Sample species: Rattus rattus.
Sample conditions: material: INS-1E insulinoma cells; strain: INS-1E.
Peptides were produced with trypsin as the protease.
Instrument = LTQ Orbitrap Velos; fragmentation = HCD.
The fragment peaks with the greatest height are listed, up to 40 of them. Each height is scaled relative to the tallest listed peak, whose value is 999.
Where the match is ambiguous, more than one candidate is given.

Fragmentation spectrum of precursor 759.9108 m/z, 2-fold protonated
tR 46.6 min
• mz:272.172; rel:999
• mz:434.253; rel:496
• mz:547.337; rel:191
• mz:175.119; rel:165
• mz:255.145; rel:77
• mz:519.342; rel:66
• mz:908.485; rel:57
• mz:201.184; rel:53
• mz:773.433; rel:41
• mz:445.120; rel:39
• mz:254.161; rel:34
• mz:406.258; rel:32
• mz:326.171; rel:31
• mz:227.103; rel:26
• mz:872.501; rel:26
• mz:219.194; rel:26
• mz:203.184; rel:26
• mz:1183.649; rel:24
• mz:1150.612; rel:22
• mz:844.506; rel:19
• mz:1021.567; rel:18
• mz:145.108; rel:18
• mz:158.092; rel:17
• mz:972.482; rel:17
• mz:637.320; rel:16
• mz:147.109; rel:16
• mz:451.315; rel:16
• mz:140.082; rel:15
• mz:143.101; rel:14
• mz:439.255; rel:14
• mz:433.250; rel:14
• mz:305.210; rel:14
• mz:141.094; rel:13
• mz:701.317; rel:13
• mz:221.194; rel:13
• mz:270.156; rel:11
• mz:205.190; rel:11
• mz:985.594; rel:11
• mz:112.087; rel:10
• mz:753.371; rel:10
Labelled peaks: 112.09 (immonium R-NH3); 158.09 (y1-NH3+); 175.12 (y1+); 227.10 (int(PE)); 254.16 (y2-H2O+); 255.15 (y2-NH3+); 272.17 (y2+); 305.21 (cleaved tag); 326.17 (int(PEV)); 406.26 (a1+); 434.25 (b1+); 439.26 (int(IPEV)); 519.34 (a2+); 547.34 (b2+); 701.32 (int(PEVLM(ox)D)); 773.43 (b4+); 844.51 (a5+); 872.50 (b5+); 908.49 (y8-CH4SO+); 972.48 (y8+); 985.59 (b6+); 1021.57 (y9-CH4SO+); 1183.65 (b8-CH4SO+)
ID: (itraq8)-EIPEVLM(ox)DPR
Probability: 0.99
PTMs: an iTRAQ 8-plex tag on the N-terminus and oxidation on M7
Formula: C59[13C]7H111N16[15N]O21S
Calculated monoisotopic mass: 1517.8066 Da
Precursor mass error: +0.3 ppm
Explained intensity: 88%
Cleavages seen: 7 of 9
Protein match: Serine/threonine-protein kinase PLK1 (Plk1, Q62673)
Order not shown by the fragments: P3-E4, M7-D8